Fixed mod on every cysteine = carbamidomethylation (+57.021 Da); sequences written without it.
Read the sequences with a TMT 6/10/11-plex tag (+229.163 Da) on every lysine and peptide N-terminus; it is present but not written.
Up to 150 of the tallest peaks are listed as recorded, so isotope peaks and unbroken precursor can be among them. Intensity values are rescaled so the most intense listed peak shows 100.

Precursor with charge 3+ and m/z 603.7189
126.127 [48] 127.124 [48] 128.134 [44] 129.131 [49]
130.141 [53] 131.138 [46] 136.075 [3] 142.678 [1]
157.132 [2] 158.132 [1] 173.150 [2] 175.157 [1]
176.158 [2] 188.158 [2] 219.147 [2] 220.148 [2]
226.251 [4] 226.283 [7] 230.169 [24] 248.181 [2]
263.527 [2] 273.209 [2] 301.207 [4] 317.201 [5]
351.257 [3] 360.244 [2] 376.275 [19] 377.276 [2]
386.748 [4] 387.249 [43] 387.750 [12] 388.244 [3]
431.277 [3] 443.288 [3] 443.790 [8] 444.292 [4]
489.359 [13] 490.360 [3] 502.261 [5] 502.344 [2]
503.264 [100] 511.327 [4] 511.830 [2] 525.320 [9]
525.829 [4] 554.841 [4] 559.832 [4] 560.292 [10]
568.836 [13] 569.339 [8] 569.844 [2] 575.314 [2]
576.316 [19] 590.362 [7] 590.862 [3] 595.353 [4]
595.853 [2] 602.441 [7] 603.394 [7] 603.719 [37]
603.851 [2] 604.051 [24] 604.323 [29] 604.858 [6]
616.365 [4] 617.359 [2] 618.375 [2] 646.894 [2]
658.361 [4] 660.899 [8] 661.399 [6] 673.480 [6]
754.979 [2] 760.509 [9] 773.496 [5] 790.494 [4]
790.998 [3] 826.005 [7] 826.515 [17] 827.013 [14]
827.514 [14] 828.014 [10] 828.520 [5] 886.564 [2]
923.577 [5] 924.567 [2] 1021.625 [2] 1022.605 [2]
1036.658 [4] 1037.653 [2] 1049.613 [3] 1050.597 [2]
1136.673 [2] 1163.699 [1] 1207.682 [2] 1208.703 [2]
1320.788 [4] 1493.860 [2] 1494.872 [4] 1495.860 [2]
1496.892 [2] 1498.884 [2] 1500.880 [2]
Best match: AKDLYSALIK, 99%
PTMs: only the fixed ones; Precursor error: -1.7 ppm; Share of listed intensity explained: 60%; Cleavages seen: 7 of 9; Taxon: Homo sapiens; Stretches of unproven order: K2-D3, A7-L8
Fragment assignments: 130.14 = reporter ion, 129.13 = reporter ion, 126.13 = reporter ion, 127.12 = reporter ion, 131.14 = reporter ion, 128.13 = reporter ion, 387.25 = b3^2, 603.72 = prec^3, 604.05 = prec^3 isotope, 230.17 = tag ion, 376.28 = y1, 568.84 = b6^2, 489.36 = y2, 387.75 = b3^2 isotope, 760.51 = y5, 525.32 = b5^2, 660.90 = b8^2, 443.79 = b4^2, 569.34 = b6^2 isotope, 661.40 = b8^2 isotope, 673.48 = y4, 923.58 = y6, 773.50 = b3, 1036.66 = y7, 444.29 = b4^2 isotope, 559.83 = b6-18^2, 595.35 = b7-18^2, 301.21 = b1, 1320.79 = b8, 136.08 = immonium Y, 490.36 = y2 isotope, 1136.67 = b6, 754.98 = y9^2, 377.28 = y1 isotope, 595.85 = b7-18^2 isotope, 886.56 = b4, 1037.65 = y7 isotope, 569.84 = b6^2 2nd isotope, 273.21 = a1

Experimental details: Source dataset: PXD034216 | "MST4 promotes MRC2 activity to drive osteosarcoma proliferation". Derived from Homo sapiens. Conditions of this sample: strain: SaOS-2; material: osteosarcoma cells; tmt mix: MST4 overexpression and empty vector control, three replicates each. Protease: trypsin. Fragmentation: HCD; instrument: Orbitrap Fusion.